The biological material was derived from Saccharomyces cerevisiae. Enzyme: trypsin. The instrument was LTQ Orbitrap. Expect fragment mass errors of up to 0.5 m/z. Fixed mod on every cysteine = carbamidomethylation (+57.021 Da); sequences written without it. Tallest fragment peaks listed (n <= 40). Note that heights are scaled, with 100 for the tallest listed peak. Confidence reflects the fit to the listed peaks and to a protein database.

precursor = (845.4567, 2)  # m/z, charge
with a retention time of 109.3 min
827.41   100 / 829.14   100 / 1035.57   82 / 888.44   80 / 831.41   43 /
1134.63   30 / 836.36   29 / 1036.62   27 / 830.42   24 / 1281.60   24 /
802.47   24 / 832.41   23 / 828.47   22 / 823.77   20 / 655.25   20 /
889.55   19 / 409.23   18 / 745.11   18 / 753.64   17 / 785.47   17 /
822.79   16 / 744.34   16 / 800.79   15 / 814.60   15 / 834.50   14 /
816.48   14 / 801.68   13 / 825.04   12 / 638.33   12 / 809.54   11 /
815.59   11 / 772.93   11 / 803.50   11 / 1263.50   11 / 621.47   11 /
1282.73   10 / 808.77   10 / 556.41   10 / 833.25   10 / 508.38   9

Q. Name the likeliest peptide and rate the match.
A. IAQNEVFGPILVMMK
Confidence in the match: 99%
Alternatives: none close

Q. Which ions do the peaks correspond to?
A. y9 1035.57; y8 888.44; y7 831.41; y10 1134.63; precursor-H2O(2+) 836.36; y9 iso1 1036.62; b12 1281.60; b7 802.47; y7 iso1 832.41; b6 655.25; y8 iso1 889.55; y3 or b4-H2O 409.23; y13(2+) 753.64; b7-NH3 785.47; b6-NH3 638.33; b7 iso1 803.50; y11 or b12-H2O 1263.50; y5 621.47; b12 iso1 1282.73; b5 556.41; y4 508.38